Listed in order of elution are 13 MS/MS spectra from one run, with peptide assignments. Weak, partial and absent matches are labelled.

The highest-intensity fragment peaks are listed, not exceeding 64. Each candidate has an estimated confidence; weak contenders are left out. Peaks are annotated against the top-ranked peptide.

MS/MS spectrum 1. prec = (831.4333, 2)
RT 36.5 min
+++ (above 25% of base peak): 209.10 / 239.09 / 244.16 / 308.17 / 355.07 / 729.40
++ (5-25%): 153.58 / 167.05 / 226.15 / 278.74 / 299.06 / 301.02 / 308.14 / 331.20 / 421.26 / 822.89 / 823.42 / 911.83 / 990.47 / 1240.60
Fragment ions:
244.16 → y(2)
331.20 → y(3)
729.40 → y(7)
990.47 → y(9)
1240.60 → y(11)
209.10 → b(2)
308.17 → b(3)
421.26 → b(4)
226.15 → y(2)-H2O
Putative IDs:
* AHVLIHC(+57.02)TPIGMSPK picked at isotope +1, confident, 99%
Calculated monoisotopic mass: 1659.8589 Da | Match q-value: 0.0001 | Order not shown by the fragments: A1-H2, I5-H6, C7-T8, P9-M12, P14-K15

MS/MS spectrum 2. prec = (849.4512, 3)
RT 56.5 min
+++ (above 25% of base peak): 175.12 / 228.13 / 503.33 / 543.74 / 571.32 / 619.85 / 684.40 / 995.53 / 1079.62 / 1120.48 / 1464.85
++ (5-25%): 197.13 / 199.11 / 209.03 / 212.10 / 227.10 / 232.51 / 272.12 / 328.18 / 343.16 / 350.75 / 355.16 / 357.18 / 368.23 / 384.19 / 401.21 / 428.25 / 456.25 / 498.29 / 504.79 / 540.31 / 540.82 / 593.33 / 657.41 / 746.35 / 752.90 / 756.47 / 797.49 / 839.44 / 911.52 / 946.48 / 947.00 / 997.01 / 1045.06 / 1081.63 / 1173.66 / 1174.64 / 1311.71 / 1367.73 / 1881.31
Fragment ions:
175.12 → y(1)
503.33 → y(4)
1173.66 → y(10)
1367.73 → y(12)
752.90 → y(13)++
995.53 → y(18)++
1045.06 → y(19)++
228.13 → b(3)
343.16 → b(4)
456.25 → b(5)
428.25 → a(5)
272.12 → internal GVD
328.18 → internal VDL
Putative IDs:
* AGVDLVVVDTAHGHSQQVLDTVKR picked at isotope +2, fairly confident, 90%
Calculated monoisotopic mass: 2543.3456 Da | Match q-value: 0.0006 | Order not shown by the fragments: A1-V3, V7-A11, G13-H14, S15-D20, T21-K23

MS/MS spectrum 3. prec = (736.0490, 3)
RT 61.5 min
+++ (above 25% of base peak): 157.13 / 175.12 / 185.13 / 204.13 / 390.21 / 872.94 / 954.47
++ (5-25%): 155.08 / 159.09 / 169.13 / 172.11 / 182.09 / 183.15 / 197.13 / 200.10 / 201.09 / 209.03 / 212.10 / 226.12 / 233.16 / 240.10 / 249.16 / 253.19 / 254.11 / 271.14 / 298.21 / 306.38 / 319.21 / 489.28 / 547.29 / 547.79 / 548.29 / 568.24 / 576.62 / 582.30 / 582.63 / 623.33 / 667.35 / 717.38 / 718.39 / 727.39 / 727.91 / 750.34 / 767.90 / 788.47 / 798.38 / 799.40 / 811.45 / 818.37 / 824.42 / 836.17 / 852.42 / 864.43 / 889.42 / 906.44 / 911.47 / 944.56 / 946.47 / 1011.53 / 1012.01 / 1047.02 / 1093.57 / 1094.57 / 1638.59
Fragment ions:
175.12 → y(1)
623.33 → y(4)
906.44 → y(7)
824.42 → y(13)++
872.94 → y(14)++
954.47 → y(15)++
185.13 → b(2)
298.21 → b(3)
818.37 → y(6)-NH3
889.42 → y(7)-NH3
864.43 → y(14)-NH3++
157.13 → a(2)
Putative IDs:
* IAIYPNTHYLIAPDRYER picked at isotope +1, fairly confident, 90%
Calculated monoisotopic mass: 2204.1378 Da | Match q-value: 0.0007 | Order not shown by the fragments: I1-A2, N6-I11, A12-D14, R15-E17

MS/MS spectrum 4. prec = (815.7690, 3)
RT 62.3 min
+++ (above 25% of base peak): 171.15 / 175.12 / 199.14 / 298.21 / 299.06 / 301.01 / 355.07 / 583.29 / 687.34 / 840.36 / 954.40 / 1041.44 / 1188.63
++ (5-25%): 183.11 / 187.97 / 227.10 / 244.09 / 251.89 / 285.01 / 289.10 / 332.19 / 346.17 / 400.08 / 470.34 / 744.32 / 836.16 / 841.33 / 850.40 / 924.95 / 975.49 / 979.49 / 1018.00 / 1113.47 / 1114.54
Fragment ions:
175.12 → y(1)
687.34 → y(5)
850.40 → y(6)
1188.63 → y(9)
199.14 → b(2)
298.21 → b(3)
171.15 → a(2)
Putative IDs:
* VVVLSVTEGEDKPLKYPHMFR picked at isotope +1, fairly confident, 90%
Calculated monoisotopic mass: 2443.2934 Da | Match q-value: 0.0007 | Order not shown by the fragments: L4-K12, P13-K15, P17-F20

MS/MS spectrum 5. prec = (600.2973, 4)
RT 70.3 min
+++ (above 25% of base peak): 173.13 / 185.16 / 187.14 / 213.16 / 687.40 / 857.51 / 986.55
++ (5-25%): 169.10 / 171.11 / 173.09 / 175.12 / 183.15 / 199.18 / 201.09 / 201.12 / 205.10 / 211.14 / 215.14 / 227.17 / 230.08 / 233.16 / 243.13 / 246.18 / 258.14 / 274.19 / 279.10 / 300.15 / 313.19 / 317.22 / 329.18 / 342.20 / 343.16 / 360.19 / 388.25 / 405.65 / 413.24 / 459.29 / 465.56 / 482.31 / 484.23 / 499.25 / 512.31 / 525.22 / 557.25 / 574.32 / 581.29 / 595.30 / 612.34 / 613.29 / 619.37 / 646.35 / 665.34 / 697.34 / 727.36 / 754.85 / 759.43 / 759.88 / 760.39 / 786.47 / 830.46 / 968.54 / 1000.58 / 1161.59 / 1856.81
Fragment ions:
246.18 → y(2)
173.13 → y(3)++
482.31 → y(4)
619.37 → y(5)
613.29 → y(10)++
697.34 → y(12)++
754.85 → y(13)++
227.17 → b(2)
612.34 → b(6)
581.29 → y(10)-CH4SO++
199.18 → a(2)
595.30 → p-H2O++++
Putative IDs:
* LLGVDNLYDPANMDM(+15.99)VHHVVK picked at isotope +2, tentative, 45%
* LLGVDNLYDPANM(+15.99)DMVHHVVK picked at isotope +2, tentative, 40%

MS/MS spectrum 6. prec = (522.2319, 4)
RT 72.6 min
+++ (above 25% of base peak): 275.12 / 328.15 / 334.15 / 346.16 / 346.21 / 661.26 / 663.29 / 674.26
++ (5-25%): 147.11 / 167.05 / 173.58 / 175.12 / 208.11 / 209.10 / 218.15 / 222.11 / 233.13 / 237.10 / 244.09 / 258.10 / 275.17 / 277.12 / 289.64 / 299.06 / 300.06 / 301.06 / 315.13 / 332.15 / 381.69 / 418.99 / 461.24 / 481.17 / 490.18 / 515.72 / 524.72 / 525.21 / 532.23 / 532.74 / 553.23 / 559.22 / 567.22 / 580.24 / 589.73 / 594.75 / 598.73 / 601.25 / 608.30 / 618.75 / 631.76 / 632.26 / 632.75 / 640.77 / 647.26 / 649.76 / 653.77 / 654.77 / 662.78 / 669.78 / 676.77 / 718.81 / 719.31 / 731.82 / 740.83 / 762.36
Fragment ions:
147.11 → y(1)
218.15 → y(2)
275.17 → y(3)
346.21 → y(4)
461.24 → y(5)
608.30 → y(6)
662.78 → y(12)++
740.83 → y(14)++
275.12 → b(2)
346.16 → b(3)
173.58 → b(3)++
222.11 → b(4)++
663.29 → b(6)
332.15 → b(6)++
762.36 → b(7)
381.69 → b(7)++
567.22 → b(10)++
632.75 → b(11)++
580.24 → y(11)-H2O++
653.77 → y(12)-H2O++
731.82 → y(14)-H2O++
328.15 → b(3)-H2O
674.26 → b(12)-H2O++
209.10 → internal HA
244.09 → internal DAG
315.13 → internal DAGA
Putative IDs:
* HHAPYGVFEGMTIFDAGAK, carrying a calcium ion in place of two protons (+37.947 Da) at an undetermined site, fairly confident, 90%

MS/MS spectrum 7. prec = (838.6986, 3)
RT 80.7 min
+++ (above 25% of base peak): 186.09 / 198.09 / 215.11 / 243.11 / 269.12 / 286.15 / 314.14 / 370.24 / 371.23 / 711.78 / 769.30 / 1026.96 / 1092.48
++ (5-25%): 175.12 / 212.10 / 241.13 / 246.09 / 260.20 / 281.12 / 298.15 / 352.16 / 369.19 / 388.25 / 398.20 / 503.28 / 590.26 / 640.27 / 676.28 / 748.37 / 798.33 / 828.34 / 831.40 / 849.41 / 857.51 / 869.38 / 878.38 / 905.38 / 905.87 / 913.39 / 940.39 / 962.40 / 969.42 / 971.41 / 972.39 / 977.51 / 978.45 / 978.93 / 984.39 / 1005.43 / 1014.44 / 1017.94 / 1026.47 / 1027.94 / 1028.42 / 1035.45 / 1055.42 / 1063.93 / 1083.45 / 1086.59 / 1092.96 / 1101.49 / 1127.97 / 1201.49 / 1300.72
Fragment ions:
260.20 → y(2)
388.25 → y(3)
503.28 → y(4)
748.37 → y(6)
849.41 → y(7)
977.51 → y(8)
878.38 → y(14)++
978.45 → y(16)++
1035.45 → y(17)++
186.09 → b(3)
243.11 → b(4)
314.14 → b(5)
1063.93 → b(20)++
1127.97 → b(21)++
371.23 → y(3)-NH3
831.40 → y(7)-H2O
869.38 → y(14)-H2O++
969.42 → y(16)-H2O++
1026.47 → y(17)-H2O++
1026.96 → y(17)-NH3++
1092.48 → y(18)-NH3++
1055.42 → b(20)-NH3++
215.11 → a(4)
286.15 → a(5)
246.09 → internal MN
Putative IDs:
* AGGGAMNSLTVYFDDKTNMDQLK with a calcium ion in place of two protons (+37.947 Da); the site is not settled, fairly confident, 90%

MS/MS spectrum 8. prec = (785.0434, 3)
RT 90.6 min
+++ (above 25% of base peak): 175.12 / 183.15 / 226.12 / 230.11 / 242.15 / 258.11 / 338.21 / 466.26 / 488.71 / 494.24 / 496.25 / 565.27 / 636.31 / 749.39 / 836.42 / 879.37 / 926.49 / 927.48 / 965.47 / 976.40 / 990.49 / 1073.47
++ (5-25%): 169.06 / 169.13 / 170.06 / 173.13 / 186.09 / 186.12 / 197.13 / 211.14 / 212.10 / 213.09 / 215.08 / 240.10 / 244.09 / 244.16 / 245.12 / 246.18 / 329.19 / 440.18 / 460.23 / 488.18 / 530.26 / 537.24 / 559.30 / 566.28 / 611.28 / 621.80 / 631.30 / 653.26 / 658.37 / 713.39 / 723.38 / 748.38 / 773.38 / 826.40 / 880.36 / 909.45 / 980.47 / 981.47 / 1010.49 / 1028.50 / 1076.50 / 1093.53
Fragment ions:
175.12 → y(1)
494.24 → y(4)
565.27 → y(5)
636.31 → y(6)
749.39 → y(7)
836.42 → y(8)
965.47 → y(9)
1093.53 → y(10)
488.18 → b(5)
826.40 → b(8)
1028.50 → b(10)
245.12 → y(2)-NH3
1076.50 → y(10)-NH3
909.45 → b(9)-H2O
1010.49 → b(10)-H2O
621.80 → b(12)-H2O++
215.08 → a(2)
Putative IDs:
* C(+39.99)VSGTKPITTMTQESIAAMTSR, leaning, 70%
* something else, doubtful, 30%

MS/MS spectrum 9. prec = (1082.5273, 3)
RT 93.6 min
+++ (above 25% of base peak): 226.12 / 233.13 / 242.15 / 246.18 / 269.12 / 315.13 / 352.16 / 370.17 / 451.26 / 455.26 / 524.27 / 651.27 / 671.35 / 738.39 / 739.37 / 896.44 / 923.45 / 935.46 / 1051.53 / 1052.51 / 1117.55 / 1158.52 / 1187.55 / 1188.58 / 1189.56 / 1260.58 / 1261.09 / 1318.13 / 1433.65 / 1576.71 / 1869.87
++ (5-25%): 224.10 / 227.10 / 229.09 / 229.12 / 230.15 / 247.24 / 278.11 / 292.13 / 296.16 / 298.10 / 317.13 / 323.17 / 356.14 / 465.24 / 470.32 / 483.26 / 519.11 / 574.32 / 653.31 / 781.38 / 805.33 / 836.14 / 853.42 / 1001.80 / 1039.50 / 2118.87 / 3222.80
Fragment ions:
451.26 → y(3)
653.31 → y(5)
781.38 → y(6)
923.45 → y(8)
1051.53 → y(9)
935.46 → y(16)++
1260.58 → y(22)++
242.15 → b(2)
1188.58 → b(11)
269.12 → internal PGN
356.14 → internal PEE
370.17 → internal PGNT
483.26 → internal PGNTL
1261.09 → y(22)++ 13C
Putative IDs:
* LQPGNTLFGPYADPEENLVHQAAQSDLYR picked at isotope +2, fairly confident, 85%
* something else, doubtful, 15%
Calculated monoisotopic mass: 3242.5633 Da | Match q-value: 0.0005 | Order not shown by the fragments: L1-Q2, P3-L7, F8-Y11, A12-D13, P14-H20, S25-D26, L27-R29

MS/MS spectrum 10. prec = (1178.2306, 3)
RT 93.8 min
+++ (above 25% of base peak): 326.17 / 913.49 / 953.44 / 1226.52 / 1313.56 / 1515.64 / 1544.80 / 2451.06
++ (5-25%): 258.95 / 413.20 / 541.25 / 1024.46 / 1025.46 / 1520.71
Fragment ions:
541.25 → y(4)
953.44 → y(8)
1024.46 → y(9)
1226.52 → y(11)
1313.56 → y(12)
1515.64 → y(14)
913.49 → b(9)
326.17 → internal PID
413.20 → internal PIDS
1025.46 → y(9) 13C
Putative IDs:
* LKELVDSGAPIDSFAIGTAMTTSSDAPSLDC(+57.02)AYK picked at isotope +1, tentative, 60%
* something else, tentative, 40%

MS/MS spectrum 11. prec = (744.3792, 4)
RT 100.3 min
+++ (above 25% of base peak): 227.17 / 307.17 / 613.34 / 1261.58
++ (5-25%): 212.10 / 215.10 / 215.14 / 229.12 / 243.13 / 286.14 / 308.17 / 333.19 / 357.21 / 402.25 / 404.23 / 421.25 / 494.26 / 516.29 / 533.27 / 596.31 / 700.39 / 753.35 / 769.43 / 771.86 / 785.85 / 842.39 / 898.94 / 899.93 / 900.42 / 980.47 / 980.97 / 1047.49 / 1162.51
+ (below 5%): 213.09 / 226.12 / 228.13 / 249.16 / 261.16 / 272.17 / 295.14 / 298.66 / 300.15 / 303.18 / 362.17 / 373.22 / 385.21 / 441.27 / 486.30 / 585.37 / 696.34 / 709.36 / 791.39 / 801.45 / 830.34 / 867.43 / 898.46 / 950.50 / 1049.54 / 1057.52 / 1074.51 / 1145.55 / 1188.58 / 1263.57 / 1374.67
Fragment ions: -
Putative IDs: not identified

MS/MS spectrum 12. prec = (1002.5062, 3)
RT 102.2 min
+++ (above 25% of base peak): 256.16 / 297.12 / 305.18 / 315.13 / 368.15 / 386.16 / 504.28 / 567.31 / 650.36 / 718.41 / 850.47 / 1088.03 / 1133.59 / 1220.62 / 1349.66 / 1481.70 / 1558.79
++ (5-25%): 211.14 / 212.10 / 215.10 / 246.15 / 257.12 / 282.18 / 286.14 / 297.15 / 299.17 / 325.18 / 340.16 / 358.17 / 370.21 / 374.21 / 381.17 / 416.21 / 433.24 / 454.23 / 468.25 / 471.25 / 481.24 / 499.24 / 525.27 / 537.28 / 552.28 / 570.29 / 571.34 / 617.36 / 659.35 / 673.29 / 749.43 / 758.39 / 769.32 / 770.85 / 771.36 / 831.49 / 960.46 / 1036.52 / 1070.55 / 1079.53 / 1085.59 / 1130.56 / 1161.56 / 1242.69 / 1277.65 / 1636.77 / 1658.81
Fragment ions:
246.15 → y(2)
374.21 → y(3)
537.28 → y(4)
650.36 → y(5)
749.43 → y(6)
850.47 → y(7)
1133.59 → y(10)
1220.62 → y(11)
1349.66 → y(12)
1636.77 → y(15)
256.16 → b(3)
Putative IDs:
* ALAAGASAVMLGGLLAGTEESPGETVLYQAR picked at isotope +2, fairly confident, 90%
Calculated monoisotopic mass: 3002.5383 Da | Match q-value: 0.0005 | Order not shown by the fragments: A1-A3, A4-A16, G17-E19, P22-E24, A30-R31
Probably mixed in: EANAIALFPGGFGTHDEGFEILTLAQTGK/3 at m/z 1002.17, with y(3) 305.18, b(3) 315.13, b(4) 386.16, y(4) 433.24, y(5) 504.28, b(6) 570.29, y(6) 617.36, y(7) 718.41, y(8) 831.49

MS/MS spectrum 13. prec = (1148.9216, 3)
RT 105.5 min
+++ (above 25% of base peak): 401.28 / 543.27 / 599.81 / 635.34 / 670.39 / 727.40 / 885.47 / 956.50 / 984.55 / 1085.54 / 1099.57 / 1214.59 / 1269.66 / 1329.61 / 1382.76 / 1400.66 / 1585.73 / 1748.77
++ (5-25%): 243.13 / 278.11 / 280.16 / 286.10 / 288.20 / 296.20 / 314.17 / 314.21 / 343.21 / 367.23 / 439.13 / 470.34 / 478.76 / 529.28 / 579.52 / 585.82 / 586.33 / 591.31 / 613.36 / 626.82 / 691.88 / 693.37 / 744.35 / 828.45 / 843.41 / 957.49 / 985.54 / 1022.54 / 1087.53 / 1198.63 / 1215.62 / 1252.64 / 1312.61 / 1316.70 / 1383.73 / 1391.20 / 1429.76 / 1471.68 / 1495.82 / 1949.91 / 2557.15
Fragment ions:
288.20 → y(2)
401.28 → y(3)
613.36 → y(5)
670.39 → y(6)
727.40 → y(7)
828.45 → y(8)
885.47 → y(9)
984.55 → y(10)
1099.57 → y(11)
1214.59 → y(12)
1329.61 → y(13)
1400.66 → y(14)
1471.68 → y(15)
1585.73 → y(16)
1748.77 → y(17)
744.35 → b(7)
843.41 → b(8)
956.50 → b(9)
478.76 → b(9)++
1085.54 → b(10)
543.27 → b(10)++
1198.63 → b(11)
599.81 → b(11)++
1269.66 → b(12)
635.34 → b(12)++
1382.76 → b(13)
691.88 → b(13)++
1495.82 → b(14)
1022.54 → b(19)++
1312.61 → y(13)-NH3
591.31 → b(11)-NH3++
1252.64 → b(12)-NH3
626.82 → b(12)-NH3++
243.13 → internal LE
278.11 → internal YN
314.17 → internal ELA
Putative IDs:
* KGLSENDVLELALLSLYNAADDDVGTGGPDLIR picked at isotope +1, confident, 99%
Calculated monoisotopic mass: 3442.7468 Da | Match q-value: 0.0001 | Order not shown by the fragments: K1-D7, S15-L16, P29-D30, I32-R33

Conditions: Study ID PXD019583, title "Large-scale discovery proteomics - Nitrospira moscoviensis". Taxon: Nitrospira moscoviensis. Conditions of this sample: run type: fraction series; strain: M-1; genome: NZ_CP011801.1; material: cells; medium: NOB mineral salts medium with nitrite; setting: membrane bioreactor, steady state; extract: soluble protein fraction, high pH reversed-phase fractionated; fraction: high pH fraction 6. Digestion: trypsin. The data come from Q Exactive.